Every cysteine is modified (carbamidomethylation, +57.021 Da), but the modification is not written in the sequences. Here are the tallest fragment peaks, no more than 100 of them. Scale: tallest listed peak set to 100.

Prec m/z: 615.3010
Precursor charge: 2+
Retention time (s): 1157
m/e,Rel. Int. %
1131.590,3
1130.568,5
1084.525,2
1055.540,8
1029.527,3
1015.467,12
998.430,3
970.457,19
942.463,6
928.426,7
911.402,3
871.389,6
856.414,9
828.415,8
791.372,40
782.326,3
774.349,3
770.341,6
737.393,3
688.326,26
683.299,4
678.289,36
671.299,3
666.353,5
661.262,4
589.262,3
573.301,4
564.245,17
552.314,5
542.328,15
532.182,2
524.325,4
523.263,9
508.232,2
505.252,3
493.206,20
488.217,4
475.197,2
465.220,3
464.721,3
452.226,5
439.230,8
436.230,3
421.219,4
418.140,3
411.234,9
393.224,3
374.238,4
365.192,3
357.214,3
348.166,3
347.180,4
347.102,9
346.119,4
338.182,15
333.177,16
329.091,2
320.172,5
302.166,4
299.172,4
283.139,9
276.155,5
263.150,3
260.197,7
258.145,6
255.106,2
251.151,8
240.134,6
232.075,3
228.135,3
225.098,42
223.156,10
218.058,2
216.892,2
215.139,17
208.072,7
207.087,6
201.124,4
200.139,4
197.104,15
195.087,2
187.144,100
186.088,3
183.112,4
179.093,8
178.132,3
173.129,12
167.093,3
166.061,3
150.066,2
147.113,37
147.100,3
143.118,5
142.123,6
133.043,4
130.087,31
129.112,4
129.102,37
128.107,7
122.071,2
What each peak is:
147.11 → y1
276.16 → y2
333.18 → y3
493.21 → y4
564.25 → y5
678.29 → y6
791.37 → y7
928.43 → y8
464.72 → y8++
1015.47 → y9
508.23 → y9++
215.14 → b2
439.23 → b4
552.31 → b5
666.35 → b6
737.39 → b7
129.10 → y1-H2O
130.09 → y1-NH3
258.15 → y2-H2O
475.20 → y4-H2O
661.26 → y6-NH3
774.35 → y7-NH3
911.40 → y8-NH3
998.43 → y9-NH3
421.22 → b4-H2O
187.14 → a2
411.23 → a4
173.13 → int. LS-CO
183.11 → int. LS-H2O
186.09 → int. NA
197.10 → int. SH-CO
200.14 → int. LN-CO
201.12 → int. LS
207.09 → int. SH-H2O
218.06 → int. CG
223.16 → int. HL-CO
225.10 → int. SH
228.14 → int. LN
232.08 → int. AC
251.15 → int. HL
299.17 → int. LNA
320.17 → int. LSH-H2O
329.09 → int. CGE-H2O
338.18 → int. LSH
346.12 → int. NAC
347.10 → int. CGE
365.19 → int. HLN
418.14 → int. ACGE
436.23 → int. HLNA
452.23 → int. SHLN
133.04 → Imm-C(cam)
465.22 → y8++ M+1
Possible sequences:
1. TLSHLNACGEK (prob. 99%)
Elemental formula: C50H84N16O18S; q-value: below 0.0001; Source protein: Phosphoribosylformylglycinamidine cyclo-ligase (purM, B4EY89); Protein positions: 316-326; Taxon: Proteus mirabilis; Order taken from the database: T1-L2

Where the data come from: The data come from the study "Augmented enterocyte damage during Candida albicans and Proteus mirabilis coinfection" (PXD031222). Organisms in this study: Candida albicans and Proteus mirabilis HI4320. The sample: strain: HI4320; medium: KBM cell culture medium; treatment: none (unconditioned medium); time: 5 h. Digestion enzyme: trypsin. The mass spectrometer used for acquisition was Q Exactive HF.